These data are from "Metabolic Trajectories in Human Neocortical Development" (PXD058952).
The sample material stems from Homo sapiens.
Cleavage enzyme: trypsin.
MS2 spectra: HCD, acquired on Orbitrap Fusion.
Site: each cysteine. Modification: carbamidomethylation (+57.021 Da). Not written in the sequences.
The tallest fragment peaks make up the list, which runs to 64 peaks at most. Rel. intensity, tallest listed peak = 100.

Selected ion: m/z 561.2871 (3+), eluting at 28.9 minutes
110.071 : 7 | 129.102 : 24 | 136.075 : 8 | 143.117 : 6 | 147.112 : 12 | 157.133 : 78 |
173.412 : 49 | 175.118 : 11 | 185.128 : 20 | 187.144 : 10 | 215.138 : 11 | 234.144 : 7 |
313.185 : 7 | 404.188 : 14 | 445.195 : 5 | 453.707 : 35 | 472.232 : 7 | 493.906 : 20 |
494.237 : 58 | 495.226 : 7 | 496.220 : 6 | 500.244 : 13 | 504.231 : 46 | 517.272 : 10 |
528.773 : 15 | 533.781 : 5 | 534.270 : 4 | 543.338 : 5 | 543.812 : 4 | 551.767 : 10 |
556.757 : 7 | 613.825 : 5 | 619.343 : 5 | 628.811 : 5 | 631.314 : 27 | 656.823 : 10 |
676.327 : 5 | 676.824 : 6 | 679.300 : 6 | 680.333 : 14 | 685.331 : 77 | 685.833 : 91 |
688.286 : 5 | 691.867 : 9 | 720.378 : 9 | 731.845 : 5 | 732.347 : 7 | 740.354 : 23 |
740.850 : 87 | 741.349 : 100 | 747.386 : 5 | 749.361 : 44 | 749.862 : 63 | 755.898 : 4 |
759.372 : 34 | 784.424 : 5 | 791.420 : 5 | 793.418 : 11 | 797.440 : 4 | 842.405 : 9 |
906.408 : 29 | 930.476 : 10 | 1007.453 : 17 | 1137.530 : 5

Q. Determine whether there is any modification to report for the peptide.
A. None.

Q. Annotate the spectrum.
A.
147.112 → y1 +K
234.144 → y2 +S
680.333 → y6
793.418 → y7 +L
930.476 → y8 +H
534.270 → y9^2 +H
656.823 → y12^2 +GTS
685.331 → y13^2 +G
749.361 → y14^2 +Q
185.128 → b2 +AI
313.185 → b3 +Q
129.102 → y1-H2O
1137.530 → y10-NH3
676.327 → y13-H2O^2
676.824 → y13-NH3^2
740.354 → y14-H2O^2
740.850 → y14-NH3^2
157.133 → a2
110.071 → imm H
685.833 → y13^2 iso1
741.349 → y14-NH3^2 iso1
749.862 → y14^2 iso1

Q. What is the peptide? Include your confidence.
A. AIQGGTSHHLGQNFSK (prob. 99%)
Probable second peptide in the scan: ITM[Oxidation]QNLNDR [z=2] - y1 175.118, b2 215.138, y3 404.188, y4 517.272, y5 631.314, y6 759.372, y7 906.408, y8 1007.453